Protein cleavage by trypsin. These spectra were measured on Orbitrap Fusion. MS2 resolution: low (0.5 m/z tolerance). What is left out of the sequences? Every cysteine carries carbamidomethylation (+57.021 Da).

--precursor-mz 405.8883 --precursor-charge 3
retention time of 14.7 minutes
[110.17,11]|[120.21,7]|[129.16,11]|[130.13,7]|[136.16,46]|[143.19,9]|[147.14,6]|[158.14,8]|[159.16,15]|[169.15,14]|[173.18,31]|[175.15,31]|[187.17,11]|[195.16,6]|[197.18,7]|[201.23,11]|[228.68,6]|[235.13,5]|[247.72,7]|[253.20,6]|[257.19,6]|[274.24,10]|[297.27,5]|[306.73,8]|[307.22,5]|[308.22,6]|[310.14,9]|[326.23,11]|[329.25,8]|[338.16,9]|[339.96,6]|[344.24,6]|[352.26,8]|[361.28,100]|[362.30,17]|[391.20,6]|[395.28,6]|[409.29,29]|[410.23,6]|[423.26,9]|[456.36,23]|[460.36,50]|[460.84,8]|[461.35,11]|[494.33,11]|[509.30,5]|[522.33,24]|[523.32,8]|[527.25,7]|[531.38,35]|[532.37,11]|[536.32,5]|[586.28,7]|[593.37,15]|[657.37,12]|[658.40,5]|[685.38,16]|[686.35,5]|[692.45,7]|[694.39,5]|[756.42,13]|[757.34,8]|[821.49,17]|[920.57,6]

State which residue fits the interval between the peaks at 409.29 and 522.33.
The separation is 113.04, consistent with leucine or isoleucine (L/I) at residue mass 113.08.

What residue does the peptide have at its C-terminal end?
Arginine, R.

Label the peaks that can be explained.
110.17 immonium H
136.16 immonium Y
158.14 y1-NH3
175.15 y1
187.17 a2
197.18 b2-H2O
274.24 y2
344.24 y3-NH3
352.26 b3
361.28 y3
362.30 y3 isotope
391.20 b4-H2O
395.28 y7-H2O 2+
409.29 b4
410.23 b4 isotope
460.36 y4
522.33 b5
523.32 b5 isotope
531.38 y5
532.37 y5 isotope
685.38 b6
686.35 b6 isotope
694.39 y6
756.42 b7
757.34 b7 isotope

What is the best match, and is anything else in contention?
VDHGIYAVSVR 99%

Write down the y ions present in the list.
y1, y2, y3, y4, y5 and y6.

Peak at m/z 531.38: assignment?
Ion y5 is the peak at m/z 531.38: the last 5 residues (AVSVR), charge 1+.